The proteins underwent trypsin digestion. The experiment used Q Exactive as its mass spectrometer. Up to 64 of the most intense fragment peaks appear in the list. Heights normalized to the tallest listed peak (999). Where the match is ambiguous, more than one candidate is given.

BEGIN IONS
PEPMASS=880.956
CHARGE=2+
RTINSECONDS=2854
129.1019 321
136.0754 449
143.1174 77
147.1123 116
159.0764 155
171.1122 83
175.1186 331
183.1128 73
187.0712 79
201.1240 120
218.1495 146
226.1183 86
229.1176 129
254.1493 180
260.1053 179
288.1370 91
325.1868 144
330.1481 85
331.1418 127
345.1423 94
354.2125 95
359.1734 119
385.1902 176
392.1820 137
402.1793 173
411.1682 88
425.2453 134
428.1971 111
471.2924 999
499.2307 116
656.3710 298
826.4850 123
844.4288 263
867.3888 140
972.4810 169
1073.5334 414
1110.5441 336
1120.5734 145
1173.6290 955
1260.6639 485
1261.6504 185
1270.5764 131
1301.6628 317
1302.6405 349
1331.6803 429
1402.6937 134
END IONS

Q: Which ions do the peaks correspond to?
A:
129.1019  a2
136.0754  Y immonium
143.1174  GL-CO internal
147.1123  y1
159.0764  AS internal
171.1122  GL internal
201.1240  y2-NH3
218.1495  y2
226.1183  QP internal
254.1493  PGV internal
260.1053  GMA internal
288.1370  b3
325.1868  PGVA internal
331.1418  GMAA internal
359.1734  b4
471.2924  y5
656.3710  y7
826.4850  y9
1173.6290  y12
1260.6639  y13
1331.6803  y14

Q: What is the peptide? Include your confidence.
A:
1. VGMAAASPSYGLGQPGVAK - high

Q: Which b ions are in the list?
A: b3 and b4.